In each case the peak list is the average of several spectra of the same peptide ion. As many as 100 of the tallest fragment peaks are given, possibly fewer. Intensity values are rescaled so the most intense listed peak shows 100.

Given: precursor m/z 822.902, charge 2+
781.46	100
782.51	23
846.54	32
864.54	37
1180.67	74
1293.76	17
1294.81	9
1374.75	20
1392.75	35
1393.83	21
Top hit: (ac)-AHTLGLTQPNSTEPH
Assignment confidence: high, 90%
Source protein: Leucine aminopeptidase 1 (LAP1, P30184); Location: 2-16
Ions assigned: 781.46: y7 | 782.51: y7 iso1 | 846.54: b8-H2O | 864.54: b8 | 1180.67: y11 | 1293.76: y12 | 1294.81: y12 iso1 | 1374.75: b13-H2O | 1392.75: b13 | 1393.83: b13 iso1

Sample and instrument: Source organism: Arabidopsis thaliana. MS/MS fragmentation: CID. Low-resolution MS/MS; allow 0.5 m/z on fragment masses.